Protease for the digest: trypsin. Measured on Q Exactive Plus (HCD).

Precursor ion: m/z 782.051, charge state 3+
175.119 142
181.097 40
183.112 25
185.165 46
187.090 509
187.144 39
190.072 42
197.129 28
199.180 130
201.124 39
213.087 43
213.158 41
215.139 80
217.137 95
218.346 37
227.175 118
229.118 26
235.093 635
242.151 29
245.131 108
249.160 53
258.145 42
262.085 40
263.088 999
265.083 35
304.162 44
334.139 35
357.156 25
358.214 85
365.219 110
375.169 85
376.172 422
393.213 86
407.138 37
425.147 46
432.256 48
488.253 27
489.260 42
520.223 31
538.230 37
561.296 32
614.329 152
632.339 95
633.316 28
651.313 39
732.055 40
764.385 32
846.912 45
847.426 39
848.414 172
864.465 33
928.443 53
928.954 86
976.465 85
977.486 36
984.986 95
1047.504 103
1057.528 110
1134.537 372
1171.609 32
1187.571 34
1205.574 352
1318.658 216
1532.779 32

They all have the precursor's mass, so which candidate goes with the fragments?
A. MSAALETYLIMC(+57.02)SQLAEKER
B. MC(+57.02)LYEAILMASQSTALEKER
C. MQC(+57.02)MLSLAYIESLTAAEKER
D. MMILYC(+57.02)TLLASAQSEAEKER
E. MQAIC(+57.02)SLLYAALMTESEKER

The answer is MMILYC(+57.02)TLLASAQSEAEKER, option D. Totals of matched b and y ions: 5 for A, 4 for B, 5 for C, 18 for D and 4 for E.

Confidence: 0.99
What each peak is: 175.119 (y1), 187.144 (TL-CO internal), 197.129 (TL-H2O internal), 199.180 (IL-CO internal), 215.139 (TL internal), 217.137 (MI-CO internal), 227.175 (IL internal), 235.093 (a2), 245.131 (MI internal), 258.145 (EK internal), 262.085 (C(+57.02)T internal), 263.088 (b2), 304.162 (y2), 357.156 (C(+57.02)TL-H2O internal), 358.214 (MIL internal), 375.169 (C(+57.02)TL internal), 376.172 (b3), 407.138 (YC(+57.02)T-H2O internal), 425.147 (YC(+57.02)T internal), 432.256 (y3), 488.253 (C(+57.02)TLL internal), 489.260 (b4), 538.230 (LYC(+57.02)T internal), 561.296 (y4), 614.329 (y5-H2O), 632.339 (y5), 651.313 (y12-NH3 2+), 846.912 (y15 2+), 848.414 (y7), 928.443 (y16 2+), 976.465 (y8), 984.986 (y17 2+), 1047.504 (y9), 1134.537 (y10), 1187.571 (y11-H2O), 1205.574 (y11), 1318.658 (y12), 1532.779 (y14)